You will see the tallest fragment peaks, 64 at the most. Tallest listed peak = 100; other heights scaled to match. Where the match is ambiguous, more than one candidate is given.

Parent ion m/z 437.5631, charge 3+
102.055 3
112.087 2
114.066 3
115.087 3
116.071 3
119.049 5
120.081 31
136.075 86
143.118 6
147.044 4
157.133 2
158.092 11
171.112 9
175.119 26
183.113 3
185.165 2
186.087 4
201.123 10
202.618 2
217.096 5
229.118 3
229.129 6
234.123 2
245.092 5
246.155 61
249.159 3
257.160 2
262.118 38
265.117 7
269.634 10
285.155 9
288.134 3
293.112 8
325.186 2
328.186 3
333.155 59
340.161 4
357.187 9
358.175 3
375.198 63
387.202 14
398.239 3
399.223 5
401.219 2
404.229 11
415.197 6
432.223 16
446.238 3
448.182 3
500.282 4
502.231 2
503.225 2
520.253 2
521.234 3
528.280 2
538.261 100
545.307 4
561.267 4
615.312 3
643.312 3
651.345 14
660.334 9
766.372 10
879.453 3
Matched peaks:
- 102.055: imm. E
- 112.087: imm. R-NH3
- 120.081: imm. F
- 136.075: imm. Y
- 143.118: AV-CO internal
- 158.092: y1-NH3
- 171.112: AV internal
- 175.119: y1
- 186.087: NA internal
- 201.123: LD-CO internal
- 229.118: LD internal
- 229.129: y2-NH3
- 234.123: a2
- 245.092: b2-NH3
- 246.155: y2
- 262.118: b2
- 265.117: YE-CO internal
- 269.634: y4²⁺
- 285.155: NAV internal
- 293.112: YE internal
- 328.186: VLD internal
- 333.155: b3
- 357.187: y3-H2O
- 358.175: y3-NH3
- 375.198: y3
- 398.239: NAVL internal
- 399.223: AVLD internal
- 404.229: a4
- 415.197: b4-NH3
- 432.223: b4
- 520.253: y4-H2O
- 521.234: y4-NH3
- 528.280: b5-NH3
- 538.261: y4
- 545.307: b5
- 643.312: b6-NH3
- 651.345: y5
- 660.334: b6
- 766.372: y6
- 879.453: y7
Rank 1: FNAVLDIYEAR (99%)
Mods: none
Formula: C60H91N15O18
Monoisotopic mass: 1309.6667 Da
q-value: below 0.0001
Order taken from the database: F1-N2

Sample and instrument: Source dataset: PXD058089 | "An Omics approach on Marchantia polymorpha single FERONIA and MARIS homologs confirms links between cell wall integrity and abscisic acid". Sample source (organism): Marchantia polymorpha. Recorded for this sample: run type: fraction series; material: thallus with rhizoids; pooled conditions: Tak-1, Tak-2, Mpfer-1, Mpmri-1; extract: strong cation exchange fractionation; fraction: SCX fraction 8. Digested with trypsin. Spectra were recorded on Q Exactive Plus using HCD fragmentation.